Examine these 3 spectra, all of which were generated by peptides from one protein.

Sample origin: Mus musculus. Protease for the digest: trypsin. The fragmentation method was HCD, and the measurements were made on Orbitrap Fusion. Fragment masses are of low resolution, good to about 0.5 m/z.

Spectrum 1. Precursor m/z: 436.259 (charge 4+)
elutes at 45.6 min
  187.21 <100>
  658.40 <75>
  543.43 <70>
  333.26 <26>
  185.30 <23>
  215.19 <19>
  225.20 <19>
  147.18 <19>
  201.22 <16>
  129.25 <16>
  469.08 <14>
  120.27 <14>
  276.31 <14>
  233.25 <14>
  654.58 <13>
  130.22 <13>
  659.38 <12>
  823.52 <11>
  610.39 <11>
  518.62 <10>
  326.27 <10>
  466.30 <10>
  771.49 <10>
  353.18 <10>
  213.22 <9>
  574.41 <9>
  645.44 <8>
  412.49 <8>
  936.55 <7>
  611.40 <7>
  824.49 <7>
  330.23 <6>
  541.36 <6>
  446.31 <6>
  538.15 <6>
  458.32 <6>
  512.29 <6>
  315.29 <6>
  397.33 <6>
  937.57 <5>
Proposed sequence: LSHQLQVLYRPFLK, 99%
Peak annotations:
| m/z | ion |
|---|---|
| 147.18 | y1 |
| 201.22 | b2 |
| 129.25 | y1-H2O |
| 469.08 | y7++ |
| 120.27 | F immonium |
| 823.52 | y6 |
| 518.62 | y8++ |
| 466.30 | b4 |
| 771.49 | y12++ |
| 412.49 | y6++ |
| 936.55 | y7 |
| 824.49 | y6 M+1 |
| 446.31 | b11+++ |
| 937.57 | y7 M+1 |

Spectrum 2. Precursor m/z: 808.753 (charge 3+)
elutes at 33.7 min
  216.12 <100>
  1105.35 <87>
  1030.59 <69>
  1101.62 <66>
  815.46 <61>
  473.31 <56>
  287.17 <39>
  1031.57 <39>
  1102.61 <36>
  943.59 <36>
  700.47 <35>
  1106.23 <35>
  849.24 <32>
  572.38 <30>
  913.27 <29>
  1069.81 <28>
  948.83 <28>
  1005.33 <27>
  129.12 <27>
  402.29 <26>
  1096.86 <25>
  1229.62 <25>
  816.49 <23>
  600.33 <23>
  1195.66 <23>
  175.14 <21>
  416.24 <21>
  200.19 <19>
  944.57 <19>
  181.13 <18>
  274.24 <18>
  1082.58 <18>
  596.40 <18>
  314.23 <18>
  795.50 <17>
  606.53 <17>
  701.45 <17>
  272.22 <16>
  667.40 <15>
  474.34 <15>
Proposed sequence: SQAELAKPQELQASQDQVAQVR, 99%
Peak annotations:
| m/z | ion |
|---|---|
| 216.12 | b2 |
| 1105.35 | y20++ |
| 1030.59 | y9 |
| 1101.62 | y10 |
| 815.46 | y7 |
| 473.31 | y4 |
| 287.17 | b3 |
| 1031.57 | y9 M+1 |
| 1102.61 | y10 M+1 |
| 943.59 | y8 |
| 700.47 | y6 |
| 849.24 | y15++ |
| 572.38 | y5 |
| 913.27 | y16++ |
| 1069.81 | y19++ |
| 948.83 | y17++ |
| 1005.33 | y18++ |
| 402.29 | y3 |
| 1229.62 | y11 |
| 816.49 | y7 M+1 |
| 600.33 | b6 |
| 1195.66 | b11 |
| 175.14 | y1 |
| 416.24 | b4 |
| 944.57 | y8 M+1 |
| 274.24 | y2 |
| 1082.58 | b10 |
| 606.53 | y11-H2O++ |
| 701.45 | y6 M+1 |
| 474.34 | y4 M+1 |

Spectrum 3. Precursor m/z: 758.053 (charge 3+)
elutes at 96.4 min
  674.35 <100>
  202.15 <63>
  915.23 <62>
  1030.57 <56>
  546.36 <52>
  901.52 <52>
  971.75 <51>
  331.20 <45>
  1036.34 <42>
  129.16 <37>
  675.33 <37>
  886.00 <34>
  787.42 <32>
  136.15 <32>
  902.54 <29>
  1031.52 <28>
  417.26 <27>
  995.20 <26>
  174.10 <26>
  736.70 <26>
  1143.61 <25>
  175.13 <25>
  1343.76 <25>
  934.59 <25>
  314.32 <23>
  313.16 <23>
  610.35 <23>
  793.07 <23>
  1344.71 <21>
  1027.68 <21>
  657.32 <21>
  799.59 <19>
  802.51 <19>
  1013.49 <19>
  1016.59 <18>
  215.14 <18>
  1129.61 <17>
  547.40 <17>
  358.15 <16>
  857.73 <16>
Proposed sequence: NSEIDELKSLIENLQENQR, 99%
Peak annotations:
| m/z | ion |
|---|---|
| 674.35 | y5 |
| 202.15 | b2 |
| 915.23 | y15++ |
| 1030.57 | y8 |
| 546.36 | y4 |
| 901.52 | y7 |
| 971.75 | y16++ |
| 331.20 | b3 |
| 1036.34 | y17++ |
| 675.33 | y5 M+1 |
| 787.42 | y6 |
| 902.54 | y7 M+1 |
| 1031.52 | y8 M+1 |
| 417.26 | y3 |
| 174.10 | a2 |
| 736.70 | y12++ |
| 1143.61 | y9 |
| 175.13 | y1 |
| 1343.76 | y11 |
| 313.16 | b3-H2O |
| 610.35 | y15+++ |
| 793.07 | y13++ |
| 1344.71 | y11 M+1 |
| 657.32 | y5-NH3 |
| 1013.49 | y8-NH3 |
| 1016.59 | b9 |
| 1129.61 | b10 |
| 547.40 | y4 M+1 |
| 857.73 | y14++ |

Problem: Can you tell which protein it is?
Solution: Pericentrin (Pcnt, P48725).